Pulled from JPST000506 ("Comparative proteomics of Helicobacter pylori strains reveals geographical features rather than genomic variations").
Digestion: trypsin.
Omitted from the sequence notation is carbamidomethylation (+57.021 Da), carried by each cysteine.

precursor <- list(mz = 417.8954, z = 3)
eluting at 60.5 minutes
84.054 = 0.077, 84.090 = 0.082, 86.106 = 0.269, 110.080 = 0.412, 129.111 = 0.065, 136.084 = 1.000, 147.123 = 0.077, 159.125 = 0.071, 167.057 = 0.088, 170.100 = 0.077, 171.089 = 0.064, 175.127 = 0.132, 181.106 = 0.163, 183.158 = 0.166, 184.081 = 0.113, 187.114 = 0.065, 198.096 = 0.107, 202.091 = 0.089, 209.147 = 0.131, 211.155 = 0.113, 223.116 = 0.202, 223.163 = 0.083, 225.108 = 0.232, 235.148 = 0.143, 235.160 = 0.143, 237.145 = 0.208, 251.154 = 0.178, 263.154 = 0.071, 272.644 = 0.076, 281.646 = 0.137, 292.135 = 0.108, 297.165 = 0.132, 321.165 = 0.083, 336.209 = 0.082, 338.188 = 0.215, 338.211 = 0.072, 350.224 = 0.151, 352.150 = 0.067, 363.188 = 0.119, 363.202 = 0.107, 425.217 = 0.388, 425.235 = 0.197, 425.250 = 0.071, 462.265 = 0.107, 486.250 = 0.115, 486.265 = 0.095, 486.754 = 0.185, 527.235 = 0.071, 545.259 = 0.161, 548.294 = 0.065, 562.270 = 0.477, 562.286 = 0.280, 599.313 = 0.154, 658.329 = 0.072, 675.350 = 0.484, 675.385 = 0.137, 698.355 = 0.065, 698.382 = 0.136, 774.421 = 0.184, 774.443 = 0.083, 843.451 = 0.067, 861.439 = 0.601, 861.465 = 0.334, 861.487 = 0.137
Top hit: VYQSVLHSYR, probability 99%
Molecular formula: C57H86N16O16
Precursor mass error: +18.8 ppm
Matched intensity: 29%
Bonds covered: 6 of 9
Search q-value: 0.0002
Source protein: Threonine--tRNA ligase (thrS, A0AB36KFK4)
Organism: Helicobacter pylori
Residues whose order the peaks leave open: V1-Q3, Y9-R10
Peak assignments:
* 235.15 = a2
* 281.65 = y4(2+)
* 338.19 = y2
* 363.20 = a3
* 425.22 = y3
* 486.25 = y8-H2O(2+)
* 486.75 = y8-NH3(2+)
* 545.26 = y4-NH3
* 562.27 = y4
* 658.33 = y5-NH3
* 675.35 = y5
* 774.42 = y6
* 843.45 = y7-H2O
* 861.47 = y7